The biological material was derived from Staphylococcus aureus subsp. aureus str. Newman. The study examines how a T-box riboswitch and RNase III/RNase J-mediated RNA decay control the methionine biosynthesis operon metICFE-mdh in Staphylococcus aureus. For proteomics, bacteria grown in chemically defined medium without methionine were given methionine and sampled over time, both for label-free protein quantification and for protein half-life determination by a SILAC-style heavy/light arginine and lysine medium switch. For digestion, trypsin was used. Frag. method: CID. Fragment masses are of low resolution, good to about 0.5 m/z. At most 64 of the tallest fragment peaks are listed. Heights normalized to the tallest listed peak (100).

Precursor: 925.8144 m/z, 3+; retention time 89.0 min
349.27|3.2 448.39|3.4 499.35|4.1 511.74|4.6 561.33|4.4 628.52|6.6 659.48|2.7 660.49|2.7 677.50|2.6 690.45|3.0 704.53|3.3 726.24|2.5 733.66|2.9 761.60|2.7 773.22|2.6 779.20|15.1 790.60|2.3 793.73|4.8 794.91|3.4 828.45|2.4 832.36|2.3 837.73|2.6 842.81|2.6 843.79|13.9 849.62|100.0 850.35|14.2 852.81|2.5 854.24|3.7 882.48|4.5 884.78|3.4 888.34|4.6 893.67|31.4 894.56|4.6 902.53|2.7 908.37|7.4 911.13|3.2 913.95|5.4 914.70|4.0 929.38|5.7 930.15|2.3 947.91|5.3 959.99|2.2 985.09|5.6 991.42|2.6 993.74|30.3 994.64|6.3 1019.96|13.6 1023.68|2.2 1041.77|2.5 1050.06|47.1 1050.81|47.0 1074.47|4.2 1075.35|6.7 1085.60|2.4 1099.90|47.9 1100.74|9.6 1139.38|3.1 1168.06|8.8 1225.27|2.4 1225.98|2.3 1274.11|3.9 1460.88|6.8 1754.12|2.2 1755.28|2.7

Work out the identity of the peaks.
499.35 y5, 628.52 y6, 511.74 y9 2+, 893.67 y16 2+, 993.74 y18 2+, 1050.06 y19 2+, 1099.90 y20 2+, 1168.06 y21 2+, 779.20 y21 3+, 849.62 y23 3+, 677.50 b6, 790.60 b7, 1074.47 b19 2+, 561.33 b5-NH3, 902.53 b8-NH3, 843.79 y23-H2O 3+ or y23-NH3 3+

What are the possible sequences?
NDPDK[Label:13C(6)15N(2)]VLEAPHTTVIDR[Label:13C(6)15N(4)]LDEATAAR[Label:13C(6)15N(4)] [99%]